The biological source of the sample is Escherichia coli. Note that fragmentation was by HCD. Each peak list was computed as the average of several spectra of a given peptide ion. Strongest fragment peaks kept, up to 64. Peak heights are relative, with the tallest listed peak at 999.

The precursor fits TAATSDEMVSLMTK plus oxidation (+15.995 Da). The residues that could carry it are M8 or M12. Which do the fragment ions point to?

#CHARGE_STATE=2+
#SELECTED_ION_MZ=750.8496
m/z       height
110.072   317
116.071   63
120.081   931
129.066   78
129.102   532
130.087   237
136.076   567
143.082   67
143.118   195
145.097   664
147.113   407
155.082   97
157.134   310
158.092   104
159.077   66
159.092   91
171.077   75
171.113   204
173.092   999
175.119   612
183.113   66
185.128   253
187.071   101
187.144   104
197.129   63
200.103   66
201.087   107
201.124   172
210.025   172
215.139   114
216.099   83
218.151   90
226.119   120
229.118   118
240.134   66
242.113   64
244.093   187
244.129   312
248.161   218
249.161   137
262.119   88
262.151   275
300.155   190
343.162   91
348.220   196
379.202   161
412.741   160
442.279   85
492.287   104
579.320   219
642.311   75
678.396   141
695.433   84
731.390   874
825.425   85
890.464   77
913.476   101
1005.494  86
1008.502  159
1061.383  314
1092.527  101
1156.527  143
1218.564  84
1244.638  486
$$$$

The assignment to M8 agrees with y3+ at 379.202, y4+ at 492.287 and y5+ at 579.320, while the assignment to M12 does not. Result: site M8, TAATSDEM[Oxidation]VSLMTK.

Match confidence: 0.99
Assignments: 173.092 is b2+, 145.097 is a2+, 129.102 is y1-H2O+, 147.113 is y1+, 244.129 is b3+, 130.087 is y1-NH3+, 579.320 is y5+, 248.161 is y2+, 379.202 is y3+, 1156.527 is y10+, 226.119 is b3-H2O+, 492.287 is y4+, 1092.527 is y10-CH4SO+, 155.082 is b2-H2O+, 1005.494 is y9-CH4SO+, 825.425 is y7+, 890.464 is y8-CH4SO+